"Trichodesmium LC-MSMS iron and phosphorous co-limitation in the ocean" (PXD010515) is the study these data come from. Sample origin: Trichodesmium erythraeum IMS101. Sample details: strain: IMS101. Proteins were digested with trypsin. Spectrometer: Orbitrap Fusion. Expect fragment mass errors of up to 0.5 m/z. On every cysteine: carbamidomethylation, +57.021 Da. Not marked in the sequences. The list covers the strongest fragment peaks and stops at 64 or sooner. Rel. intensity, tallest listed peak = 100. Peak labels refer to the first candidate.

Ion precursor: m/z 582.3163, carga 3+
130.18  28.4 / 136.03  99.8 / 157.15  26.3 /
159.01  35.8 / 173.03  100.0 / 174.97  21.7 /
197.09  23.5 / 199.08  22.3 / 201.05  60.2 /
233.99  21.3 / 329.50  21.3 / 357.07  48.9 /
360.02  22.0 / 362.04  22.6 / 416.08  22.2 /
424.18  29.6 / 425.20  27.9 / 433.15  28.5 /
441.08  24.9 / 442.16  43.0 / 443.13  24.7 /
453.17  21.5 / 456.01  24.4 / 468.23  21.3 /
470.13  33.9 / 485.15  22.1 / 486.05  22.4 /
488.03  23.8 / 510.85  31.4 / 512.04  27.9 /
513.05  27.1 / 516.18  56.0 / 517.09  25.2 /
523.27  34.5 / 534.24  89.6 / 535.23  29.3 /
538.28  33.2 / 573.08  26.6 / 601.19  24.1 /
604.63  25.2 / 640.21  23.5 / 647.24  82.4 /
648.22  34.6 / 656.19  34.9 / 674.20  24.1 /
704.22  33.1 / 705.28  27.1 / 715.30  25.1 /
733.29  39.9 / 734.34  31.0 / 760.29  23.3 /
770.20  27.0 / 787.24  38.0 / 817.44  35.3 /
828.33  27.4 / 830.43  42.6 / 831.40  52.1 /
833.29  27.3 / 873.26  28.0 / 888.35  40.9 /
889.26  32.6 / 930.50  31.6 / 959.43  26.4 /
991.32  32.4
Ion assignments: y2 = 233.99 | y3 = 362.04 | y4 = 433.15 | y5 = 534.24 | y6 = 647.24 | y7 = 704.22 | y8 = 833.29 | y10(2+) = 538.28 | b3 = 357.07 | b4 = 470.13 | y4-NH3 = 416.08 | b4-NH3 = 453.17 | a2 = 201.05 | y5 isotope = 535.23 | y6 isotope = 648.22
Candidate: DLQILSLEEGITAQSK - secure
Modifications: none
Molecular formula: C75H129N19O28
Theoretical neutral mass: 1743.9254 Da
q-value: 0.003
Species: Trichodesmium erythraeum
Precursor neutral mass: 1743.927 Da